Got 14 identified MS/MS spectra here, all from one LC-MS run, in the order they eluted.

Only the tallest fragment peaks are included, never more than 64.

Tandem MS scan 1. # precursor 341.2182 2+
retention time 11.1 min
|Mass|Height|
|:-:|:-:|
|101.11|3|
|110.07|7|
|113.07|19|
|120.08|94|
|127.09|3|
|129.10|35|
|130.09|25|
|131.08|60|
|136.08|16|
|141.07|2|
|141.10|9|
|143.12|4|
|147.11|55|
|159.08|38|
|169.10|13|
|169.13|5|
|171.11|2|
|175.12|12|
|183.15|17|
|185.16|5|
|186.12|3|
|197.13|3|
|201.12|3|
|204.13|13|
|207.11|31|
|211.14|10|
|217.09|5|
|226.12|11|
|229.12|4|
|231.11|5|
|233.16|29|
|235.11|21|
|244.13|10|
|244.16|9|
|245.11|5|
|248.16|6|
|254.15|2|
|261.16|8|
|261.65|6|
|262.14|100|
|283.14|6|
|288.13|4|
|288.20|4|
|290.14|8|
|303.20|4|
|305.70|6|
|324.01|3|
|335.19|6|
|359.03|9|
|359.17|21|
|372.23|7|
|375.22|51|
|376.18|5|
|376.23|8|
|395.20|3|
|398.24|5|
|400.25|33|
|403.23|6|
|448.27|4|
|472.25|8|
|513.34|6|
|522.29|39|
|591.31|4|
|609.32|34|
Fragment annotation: 147.11 = y1+, 204.13 = y2+, 303.20 = y3+, 400.25 = y4+, 513.34 = y5+, 305.70 = y6++, 169.10 = b2+, 129.10 = y1-H2O+, 130.09 = y1-NH3+, 186.12 = y2-H2O+, 141.10 = a2+, 101.11 = Imm-K
Best candidate: APIPVGK
How sure: high, 99%
Other candidates: none found

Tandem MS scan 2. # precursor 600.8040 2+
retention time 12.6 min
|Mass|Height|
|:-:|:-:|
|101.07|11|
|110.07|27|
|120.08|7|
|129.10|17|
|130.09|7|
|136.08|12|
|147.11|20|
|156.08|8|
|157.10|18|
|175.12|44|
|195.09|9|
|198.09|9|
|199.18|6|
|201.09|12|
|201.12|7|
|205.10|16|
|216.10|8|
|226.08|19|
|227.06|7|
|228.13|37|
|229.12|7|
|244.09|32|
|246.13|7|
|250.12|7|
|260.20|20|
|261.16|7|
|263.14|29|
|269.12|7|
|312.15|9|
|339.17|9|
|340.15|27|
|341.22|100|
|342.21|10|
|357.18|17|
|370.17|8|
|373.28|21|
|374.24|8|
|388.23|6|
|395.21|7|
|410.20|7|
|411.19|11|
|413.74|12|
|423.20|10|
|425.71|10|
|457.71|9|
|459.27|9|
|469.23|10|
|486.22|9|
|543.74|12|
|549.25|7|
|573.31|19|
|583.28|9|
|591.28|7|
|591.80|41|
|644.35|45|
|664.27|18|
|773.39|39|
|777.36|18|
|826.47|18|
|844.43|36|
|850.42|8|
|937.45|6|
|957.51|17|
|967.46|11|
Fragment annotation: 175.12 = y1+, 388.23 = y3+, 459.27 = y4+, 573.31 = y5+, 644.35 = y6+, 773.39 = y7+, 844.43 = y8+, 957.51 = y9+, 244.09 = b2+, 357.18 = b3+, 226.08 = b2-H2O+, 227.06 = b2-NH3+, 339.17 = b3-H2O+, 340.15 = b3-NH3+, 410.20 = b4-H2O+, 411.19 = b4-NH3+, 101.07 = a1+, 216.10 = a2+, 591.80 = parent-H2O++
Best candidate: QDLAEANANVR
How sure: high, 99%
Other candidates: none found

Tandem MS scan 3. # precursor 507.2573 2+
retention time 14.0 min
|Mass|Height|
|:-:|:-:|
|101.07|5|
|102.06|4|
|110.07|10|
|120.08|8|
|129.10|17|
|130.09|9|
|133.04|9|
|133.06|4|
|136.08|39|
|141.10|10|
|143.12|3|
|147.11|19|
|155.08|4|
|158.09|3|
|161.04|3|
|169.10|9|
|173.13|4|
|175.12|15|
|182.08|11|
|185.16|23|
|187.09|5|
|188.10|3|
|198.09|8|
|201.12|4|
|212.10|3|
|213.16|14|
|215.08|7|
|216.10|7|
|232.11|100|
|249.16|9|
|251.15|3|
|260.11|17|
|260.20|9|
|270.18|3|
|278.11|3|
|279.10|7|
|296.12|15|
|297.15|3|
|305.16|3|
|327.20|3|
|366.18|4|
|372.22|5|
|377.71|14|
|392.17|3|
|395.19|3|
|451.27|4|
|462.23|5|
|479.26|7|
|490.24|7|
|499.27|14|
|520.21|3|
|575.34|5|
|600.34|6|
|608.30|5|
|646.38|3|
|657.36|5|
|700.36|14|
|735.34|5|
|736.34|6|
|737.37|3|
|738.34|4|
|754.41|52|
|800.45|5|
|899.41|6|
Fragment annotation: 147.11 = y1+, 600.34 = y5+, 657.36 = y6+, 754.41 = y7+, 377.71 = y7++, 260.11 = b2+, 129.10 = y1-H2O+, 130.09 = y1-NH3+, 133.04 = a1+, 232.11 = a2+, 366.18 = PGPN internal, 479.26 = PGPNI internal, 608.30 = PGPNIE internal, 102.06 = Imm-E
Best candidate: C(+57.02)VPGPNIEK
How sure: fairly high, 95%
Other candidates: none found

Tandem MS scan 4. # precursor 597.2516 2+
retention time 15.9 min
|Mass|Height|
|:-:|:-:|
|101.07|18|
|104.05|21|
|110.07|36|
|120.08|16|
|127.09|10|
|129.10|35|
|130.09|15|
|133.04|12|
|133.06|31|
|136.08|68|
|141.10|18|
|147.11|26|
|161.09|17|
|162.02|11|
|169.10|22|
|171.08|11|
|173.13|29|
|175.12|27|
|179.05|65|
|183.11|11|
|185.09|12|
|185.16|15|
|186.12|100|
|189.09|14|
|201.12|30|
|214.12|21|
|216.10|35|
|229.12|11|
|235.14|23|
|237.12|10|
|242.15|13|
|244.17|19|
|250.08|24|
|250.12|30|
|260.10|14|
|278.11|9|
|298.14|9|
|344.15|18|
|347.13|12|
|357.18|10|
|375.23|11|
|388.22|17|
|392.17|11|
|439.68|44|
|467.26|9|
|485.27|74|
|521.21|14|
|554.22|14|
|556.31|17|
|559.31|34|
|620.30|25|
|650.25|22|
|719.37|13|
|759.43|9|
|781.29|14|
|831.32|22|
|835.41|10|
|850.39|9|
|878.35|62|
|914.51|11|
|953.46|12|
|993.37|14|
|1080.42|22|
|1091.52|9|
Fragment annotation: 175.12 = y1+, 392.17 = y3+, 521.21 = y4+, 650.25 = y5+, 781.29 = y6+, 878.35 = y7+, 439.68 = y7++, 993.37 = y8+, 201.12 = b2+, 183.11 = b2-H2O+, 298.14 = b3-H2O+, 173.13 = a2+, 104.05 = Imm-M, 133.04 = Imm-C(cam)
Best candidate: ISDPMEEGC(+57.02)R
How sure: high, 99%
Other candidates: none found

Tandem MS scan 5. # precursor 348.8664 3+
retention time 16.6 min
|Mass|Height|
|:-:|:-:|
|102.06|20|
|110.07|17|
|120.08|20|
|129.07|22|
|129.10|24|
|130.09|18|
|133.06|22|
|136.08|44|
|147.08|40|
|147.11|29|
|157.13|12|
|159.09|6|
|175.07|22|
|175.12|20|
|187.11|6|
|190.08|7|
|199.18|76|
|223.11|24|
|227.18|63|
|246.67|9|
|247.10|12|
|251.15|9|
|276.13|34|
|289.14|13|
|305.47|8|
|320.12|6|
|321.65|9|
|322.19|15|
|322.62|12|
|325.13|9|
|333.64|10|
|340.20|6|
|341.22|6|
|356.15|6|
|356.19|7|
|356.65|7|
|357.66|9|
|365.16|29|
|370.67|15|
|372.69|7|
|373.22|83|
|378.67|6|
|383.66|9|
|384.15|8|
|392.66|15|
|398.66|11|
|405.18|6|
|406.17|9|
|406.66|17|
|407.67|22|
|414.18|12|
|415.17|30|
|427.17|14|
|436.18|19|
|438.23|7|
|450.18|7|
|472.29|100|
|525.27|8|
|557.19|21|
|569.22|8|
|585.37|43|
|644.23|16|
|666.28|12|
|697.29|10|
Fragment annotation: 147.11 = y1+, 438.23 = y4+, 525.27 = y5+, 322.19 = b3+, 129.10 = y1-H2O+, 130.09 = y1-NH3+, 157.13 = a2+, 110.07 = Imm-H, 120.08 = Imm-F
Best candidate: AIHVVSSGFK
How sure: fairly high, 90%
Other candidates: none found

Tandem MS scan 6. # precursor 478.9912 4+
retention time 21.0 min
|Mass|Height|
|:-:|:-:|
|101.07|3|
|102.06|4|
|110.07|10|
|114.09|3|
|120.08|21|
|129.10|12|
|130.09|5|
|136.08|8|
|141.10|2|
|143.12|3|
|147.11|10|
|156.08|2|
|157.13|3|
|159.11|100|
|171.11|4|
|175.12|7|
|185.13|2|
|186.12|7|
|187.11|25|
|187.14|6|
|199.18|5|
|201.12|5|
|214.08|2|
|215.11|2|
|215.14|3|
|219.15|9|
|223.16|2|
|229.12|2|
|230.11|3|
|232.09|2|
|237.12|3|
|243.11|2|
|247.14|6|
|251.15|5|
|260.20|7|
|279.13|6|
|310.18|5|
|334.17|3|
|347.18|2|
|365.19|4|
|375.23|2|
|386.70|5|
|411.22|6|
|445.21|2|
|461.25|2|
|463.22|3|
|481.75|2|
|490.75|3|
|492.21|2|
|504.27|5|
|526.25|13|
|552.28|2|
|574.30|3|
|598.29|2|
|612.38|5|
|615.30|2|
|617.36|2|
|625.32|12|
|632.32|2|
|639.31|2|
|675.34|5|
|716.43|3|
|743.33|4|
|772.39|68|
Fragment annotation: 147.11 = y1+, 260.20 = y2+, 375.23 = y3+, 504.27 = y4+, 632.32 = y5+, 251.15 = b2+, 365.19 = b3+, 490.75 = b8++, 129.10 = y1-H2O+, 130.09 = y1-NH3+, 615.30 = y5-NH3+, 347.18 = b3-H2O+, 461.25 = b4-NH3+, 481.75 = b8-H2O++, 223.16 = a2+, 101.07 = Imm-Q, 102.06 = Imm-E, 110.07 = Imm-H, 136.08 = Imm-Y
Best candidate: HLNLTYHTAETQEDIK
How sure: fairly high, 90%
Other candidates: none found

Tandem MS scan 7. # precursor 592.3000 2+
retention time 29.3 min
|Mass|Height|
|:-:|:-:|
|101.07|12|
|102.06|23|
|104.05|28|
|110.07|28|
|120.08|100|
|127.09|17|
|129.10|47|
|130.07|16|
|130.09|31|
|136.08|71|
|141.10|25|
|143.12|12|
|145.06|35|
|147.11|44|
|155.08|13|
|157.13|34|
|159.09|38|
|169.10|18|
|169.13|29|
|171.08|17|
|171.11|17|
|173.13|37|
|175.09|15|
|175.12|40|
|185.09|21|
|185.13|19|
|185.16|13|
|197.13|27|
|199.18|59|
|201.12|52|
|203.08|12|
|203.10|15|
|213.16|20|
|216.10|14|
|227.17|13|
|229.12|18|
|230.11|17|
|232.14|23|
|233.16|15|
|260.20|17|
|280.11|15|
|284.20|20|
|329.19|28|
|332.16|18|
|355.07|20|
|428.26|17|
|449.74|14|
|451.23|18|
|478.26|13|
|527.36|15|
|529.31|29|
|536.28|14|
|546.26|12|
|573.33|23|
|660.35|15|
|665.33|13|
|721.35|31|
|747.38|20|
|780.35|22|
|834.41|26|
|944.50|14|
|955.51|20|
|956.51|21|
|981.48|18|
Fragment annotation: 147.11 = y1+, 721.35 = y7+, 834.41 = y8+, 981.48 = y9+, 203.10 = b2+, 129.10 = y1-H2O+, 130.09 = y1-NH3+, 185.09 = b2-H2O+, 332.16 = b3-H2O+, 120.08 = Imm-F
Best candidate: TTFISLSDDGK
How sure: fairly high, 90%
Other candidates: none found

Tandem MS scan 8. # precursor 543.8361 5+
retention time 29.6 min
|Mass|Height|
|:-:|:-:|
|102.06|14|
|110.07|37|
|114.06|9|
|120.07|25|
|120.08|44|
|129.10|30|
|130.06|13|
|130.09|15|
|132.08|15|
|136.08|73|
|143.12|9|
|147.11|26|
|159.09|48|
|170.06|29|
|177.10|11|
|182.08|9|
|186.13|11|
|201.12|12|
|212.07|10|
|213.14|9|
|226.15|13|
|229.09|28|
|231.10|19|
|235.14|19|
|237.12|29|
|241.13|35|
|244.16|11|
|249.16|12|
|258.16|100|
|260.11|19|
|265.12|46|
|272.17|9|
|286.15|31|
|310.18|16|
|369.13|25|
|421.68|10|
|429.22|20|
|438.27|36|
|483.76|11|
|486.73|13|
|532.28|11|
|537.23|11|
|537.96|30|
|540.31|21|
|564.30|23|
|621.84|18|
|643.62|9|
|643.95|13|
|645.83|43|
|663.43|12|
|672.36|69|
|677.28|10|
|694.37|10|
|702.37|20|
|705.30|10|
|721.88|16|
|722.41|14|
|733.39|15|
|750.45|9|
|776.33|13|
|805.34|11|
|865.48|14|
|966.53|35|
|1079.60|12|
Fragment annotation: 272.17 = y2+, 705.30 = y6+, 421.68 = y7++, 805.34 = y14++, 537.23 = y14+++, 643.62 = y17+++, 369.13 = b3+, 110.07 = Imm-H, 120.08 = Imm-F, 643.95 = y17+++ 13C
Best candidate: HAC(+57.02)PSSFTFAHDSPSLMHDC(+57.02)ASPR
How sure: fairly high, 90%
Other candidates: none found
Apparently also in the isolation window: WVTYITDSPKPPPK, 3+, precursor 543.63. Ions: 147.11 = y1+, 244.16 = y2+, 286.15 = b2+, 438.27 = y4+, 750.45 = y7+, 966.53 = y9+, 1079.60 = y10+

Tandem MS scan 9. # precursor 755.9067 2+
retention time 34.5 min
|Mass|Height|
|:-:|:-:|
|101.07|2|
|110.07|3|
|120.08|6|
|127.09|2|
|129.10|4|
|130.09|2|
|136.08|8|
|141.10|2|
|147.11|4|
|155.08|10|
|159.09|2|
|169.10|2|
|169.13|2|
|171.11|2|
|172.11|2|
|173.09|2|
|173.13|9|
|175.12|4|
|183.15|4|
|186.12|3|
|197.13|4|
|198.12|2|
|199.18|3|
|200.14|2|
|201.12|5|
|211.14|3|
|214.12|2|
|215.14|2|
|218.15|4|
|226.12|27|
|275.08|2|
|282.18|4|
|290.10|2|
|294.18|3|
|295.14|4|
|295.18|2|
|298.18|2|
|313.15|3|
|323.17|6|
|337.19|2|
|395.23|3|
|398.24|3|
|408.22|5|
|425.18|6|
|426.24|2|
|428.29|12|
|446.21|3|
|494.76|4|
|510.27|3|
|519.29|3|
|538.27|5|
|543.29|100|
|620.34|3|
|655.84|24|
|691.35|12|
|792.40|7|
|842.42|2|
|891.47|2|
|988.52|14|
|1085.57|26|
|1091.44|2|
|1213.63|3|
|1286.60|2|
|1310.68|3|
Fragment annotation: 175.12 = y1+, 691.35 = y7+, 792.40 = y8+, 891.47 = y9+, 988.52 = y10+, 494.76 = y10++, 1085.57 = y11+, 543.29 = y11++, 1213.63 = y13+, 1310.68 = y14+, 655.84 = y14++, 201.12 = b2+, 298.18 = b3+, 620.34 = b7+, 337.19 = b4-H2O+, 408.22 = b5-H2O+, 173.13 = a2+, 127.09 = PG-CO internal, 141.10 = AP-CO internal, 155.08 = PG internal, 169.10 = AP internal, 169.13 = PV-CO internal, 183.15 = IP-CO internal, 197.13 = PV internal, 211.14 = IP internal, 226.12 = PGA internal, 294.18 = PPV internal, 313.15 = PAGS internal, 323.17 = PGAP internal, 395.23 = PPVT internal, 519.29 = PGAPPV internal, 120.08 = Imm-F
Best candidate: SIPGAPPVTPAGSFGR
How sure: high, 99%
Other candidates: none found

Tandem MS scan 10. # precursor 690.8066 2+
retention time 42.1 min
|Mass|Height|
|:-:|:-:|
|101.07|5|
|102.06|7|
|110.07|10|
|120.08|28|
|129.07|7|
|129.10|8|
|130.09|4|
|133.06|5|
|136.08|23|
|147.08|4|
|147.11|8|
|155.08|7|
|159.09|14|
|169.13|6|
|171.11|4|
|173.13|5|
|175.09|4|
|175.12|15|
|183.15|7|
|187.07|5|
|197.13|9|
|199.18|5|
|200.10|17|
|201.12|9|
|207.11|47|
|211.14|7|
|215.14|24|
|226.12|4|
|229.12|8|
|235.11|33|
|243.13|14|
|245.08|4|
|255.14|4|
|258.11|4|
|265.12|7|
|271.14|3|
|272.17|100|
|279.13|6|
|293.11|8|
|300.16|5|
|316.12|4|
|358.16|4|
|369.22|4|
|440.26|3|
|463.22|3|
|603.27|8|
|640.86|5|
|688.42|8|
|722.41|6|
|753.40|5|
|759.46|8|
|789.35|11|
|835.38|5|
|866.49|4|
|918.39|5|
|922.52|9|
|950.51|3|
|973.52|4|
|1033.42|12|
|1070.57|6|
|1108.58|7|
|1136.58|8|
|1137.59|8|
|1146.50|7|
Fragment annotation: 175.12 = y1+, 272.17 = y2+, 603.27 = y5+, 789.35 = y6+, 918.39 = y7+, 1033.42 = y8+, 1146.50 = y9+, 235.11 = b2+, 463.22 = b4+, 255.14 = y2-NH3+, 207.11 = a2+, 201.12 = LD-CO internal, 229.12 = LD internal, 245.08 = DE internal, 358.16 = LDE internal, 102.06 = Imm-E, 120.08 = Imm-F, 159.09 = Imm-W
Best candidate: SFLDEWESDPR
How sure: high, 99%
Other candidates: none found

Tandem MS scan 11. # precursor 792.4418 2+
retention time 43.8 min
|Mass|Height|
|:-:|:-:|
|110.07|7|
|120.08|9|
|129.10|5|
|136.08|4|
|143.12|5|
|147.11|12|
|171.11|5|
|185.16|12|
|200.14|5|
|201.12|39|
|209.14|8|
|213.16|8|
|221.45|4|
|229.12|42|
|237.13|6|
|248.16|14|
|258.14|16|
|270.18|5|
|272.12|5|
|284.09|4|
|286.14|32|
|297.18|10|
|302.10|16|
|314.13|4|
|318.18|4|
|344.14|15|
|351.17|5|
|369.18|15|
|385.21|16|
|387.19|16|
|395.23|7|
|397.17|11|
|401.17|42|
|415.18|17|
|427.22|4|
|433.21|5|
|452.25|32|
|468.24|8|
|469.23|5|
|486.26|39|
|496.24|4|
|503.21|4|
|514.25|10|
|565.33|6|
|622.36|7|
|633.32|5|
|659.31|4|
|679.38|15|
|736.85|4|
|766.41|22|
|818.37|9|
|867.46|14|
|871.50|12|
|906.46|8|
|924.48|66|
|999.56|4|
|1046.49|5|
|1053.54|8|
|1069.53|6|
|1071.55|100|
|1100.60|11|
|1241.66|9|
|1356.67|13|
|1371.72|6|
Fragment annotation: 871.50 = y8+, 999.56 = y9+, 1100.60 = y10+, 1371.72 = y13+, 213.16 = b2+, 270.18 = b3+, 385.21 = b4+, 185.16 = a2+
Best candidate: VLGDVTQGNALEVLR
How sure: fairly high, 90%
Other candidates: none found
Apparently also in the isolation window: VEDGIFGTSGGIGFTK, 2+, precursor 792.90. Ions: 147.11 = y1+, 229.12 = b2+, 248.16 = y2+, 344.14 = b3+, 395.23 = y3+, 401.17 = b4+, 452.25 = y4+, 514.25 = b5+, 565.33 = y5+, 679.38 = y7+, 766.41 = y8+, 867.46 = y9+, 924.48 = y10+, 1071.55 = y11+, 1241.66 = y13+, 1356.67 = y14+

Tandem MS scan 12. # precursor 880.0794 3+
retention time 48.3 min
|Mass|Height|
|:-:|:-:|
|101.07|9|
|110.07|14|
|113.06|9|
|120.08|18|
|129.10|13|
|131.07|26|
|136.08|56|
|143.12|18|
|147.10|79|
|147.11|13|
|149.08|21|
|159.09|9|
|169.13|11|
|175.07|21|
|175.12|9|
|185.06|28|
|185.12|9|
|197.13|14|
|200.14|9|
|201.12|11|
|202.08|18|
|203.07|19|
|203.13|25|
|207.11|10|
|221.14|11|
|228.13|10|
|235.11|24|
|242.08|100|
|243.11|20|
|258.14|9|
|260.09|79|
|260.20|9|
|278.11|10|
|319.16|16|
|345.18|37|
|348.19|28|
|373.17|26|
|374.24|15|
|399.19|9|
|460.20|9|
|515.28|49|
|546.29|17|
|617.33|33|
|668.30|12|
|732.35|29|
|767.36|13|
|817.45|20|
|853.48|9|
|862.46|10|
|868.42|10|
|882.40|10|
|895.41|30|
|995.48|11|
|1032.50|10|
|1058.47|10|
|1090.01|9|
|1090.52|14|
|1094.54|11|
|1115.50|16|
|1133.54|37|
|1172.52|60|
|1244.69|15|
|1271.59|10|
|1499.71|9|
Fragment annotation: 147.11 = y1+, 260.20 = y2+, 374.24 = y3+, 546.29 = y5+, 617.33 = y6+, 732.35 = y7+, 895.41 = y8+, 1058.47 = y9+, 1115.50 = y10+, 1172.52 = y11+, 1271.59 = y12+, 868.42 = y16++, 1032.50 = y20++, 1090.01 = y21++, 1133.54 = y22++, 203.07 = b2+, 260.09 = b3+, 373.17 = b4+, 460.20 = b5+, 129.10 = y1-H2O+, 995.48 = y19-NH3++, 185.06 = b2-H2O+, 242.08 = b3-H2O+, 175.07 = a2+, 345.18 = a4+, 200.14 = NI-CO internal, 201.12 = LS internal, 228.13 = NI internal, 258.14 = SGL internal, 278.11 = GGY internal, 110.07 = Imm-H, 136.08 = Imm-Y, 1090.52 = y21++ 13C
Best candidate: DSGLSDGSALHVDLVGGYYDAGDNIK
How sure: high, 99%
Other candidates: none found

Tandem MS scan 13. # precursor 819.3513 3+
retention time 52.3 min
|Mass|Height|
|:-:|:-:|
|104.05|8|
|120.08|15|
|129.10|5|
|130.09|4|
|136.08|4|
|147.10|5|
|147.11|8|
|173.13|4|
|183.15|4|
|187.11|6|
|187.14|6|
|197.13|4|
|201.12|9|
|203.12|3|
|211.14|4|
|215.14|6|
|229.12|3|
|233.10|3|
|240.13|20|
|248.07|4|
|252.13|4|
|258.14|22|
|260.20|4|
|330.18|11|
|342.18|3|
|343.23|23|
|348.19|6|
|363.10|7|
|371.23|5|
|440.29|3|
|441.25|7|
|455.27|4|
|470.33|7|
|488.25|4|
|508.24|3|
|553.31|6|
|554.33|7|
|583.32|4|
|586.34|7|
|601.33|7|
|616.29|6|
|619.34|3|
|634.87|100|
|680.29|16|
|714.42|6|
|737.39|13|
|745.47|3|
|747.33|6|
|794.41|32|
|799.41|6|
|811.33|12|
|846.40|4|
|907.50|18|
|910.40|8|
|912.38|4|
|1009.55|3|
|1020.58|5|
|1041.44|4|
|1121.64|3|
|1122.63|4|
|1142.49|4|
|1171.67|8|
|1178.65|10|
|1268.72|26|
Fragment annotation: 147.11 = y1+, 508.24 = y4+, 680.29 = y6+, 811.33 = y7+, 910.40 = y8+, 1041.44 = y9+, 1142.49 = y10+, 248.07 = b2+, 363.10 = b3+, 912.38 = b8+, 129.10 = y1-H2O+, 130.09 = y1-NH3+, 616.29 = y6-CH4SO+, 747.33 = y7-CH4SO+, 846.40 = y8-CH4SO+, 104.05 = Imm-M, 120.08 = Imm-F
Best candidate: C(+57.02)SDFSTTIDSSLTMVMGDDM(+15.99)VK
How sure: fairly high, 90%
Other candidates: none found
Apparently also in the isolation window: LSGLPPETVFQPLLK, 2+, precursor 819.98. Ions: 201.12 = b2+, 258.14 = b3+, 260.20 = y2+, 470.33 = y4+, 1171.67 = y10+, 1268.72 = y11+

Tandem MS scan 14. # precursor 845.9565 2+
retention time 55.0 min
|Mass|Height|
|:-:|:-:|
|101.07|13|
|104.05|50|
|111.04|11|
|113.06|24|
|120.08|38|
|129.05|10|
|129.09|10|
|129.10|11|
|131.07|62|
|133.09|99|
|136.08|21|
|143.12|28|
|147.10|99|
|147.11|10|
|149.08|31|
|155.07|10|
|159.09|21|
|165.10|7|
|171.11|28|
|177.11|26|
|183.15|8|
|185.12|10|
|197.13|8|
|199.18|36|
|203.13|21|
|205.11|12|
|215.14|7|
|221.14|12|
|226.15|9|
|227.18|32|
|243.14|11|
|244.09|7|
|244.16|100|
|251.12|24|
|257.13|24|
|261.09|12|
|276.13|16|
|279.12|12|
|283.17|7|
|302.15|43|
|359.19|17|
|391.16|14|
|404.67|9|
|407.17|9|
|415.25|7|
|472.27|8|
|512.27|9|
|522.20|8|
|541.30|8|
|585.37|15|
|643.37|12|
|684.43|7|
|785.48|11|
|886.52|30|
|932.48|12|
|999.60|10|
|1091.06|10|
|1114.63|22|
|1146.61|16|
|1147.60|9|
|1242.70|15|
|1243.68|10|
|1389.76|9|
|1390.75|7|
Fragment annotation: 147.11 = y1+, 244.16 = y2+, 359.19 = y3+, 472.27 = y4+, 585.37 = y5+, 684.43 = y6+, 785.48 = y7+, 886.52 = y8+, 999.60 = y9+, 1114.63 = y10+, 1242.70 = y11+, 1389.76 = y12+, 171.11 = b2+, 302.15 = b3+, 129.10 = y1-H2O+, 226.15 = y2-H2O+, 143.12 = a2+, 391.16 = FQD internal, 407.17 = MFQ internal, 415.25 = ITTV internal, 101.07 = Imm-Q, 104.05 = Imm-M, 120.08 = Imm-F
Best candidate: GIMFQDITTVLLDPK
How sure: high, 99%
Other candidates: none found

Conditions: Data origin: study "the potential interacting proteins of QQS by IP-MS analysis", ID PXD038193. Sample source (organism): Arabidopsis thaliana. Sample conditions: material: anthers; time: flower stage 12-15; genotype: wild type; extract: anti-FLAG immunoprecipitation. The digesting enzyme was trypsin. Mass spectrometer LTQ, fragmentation HCD.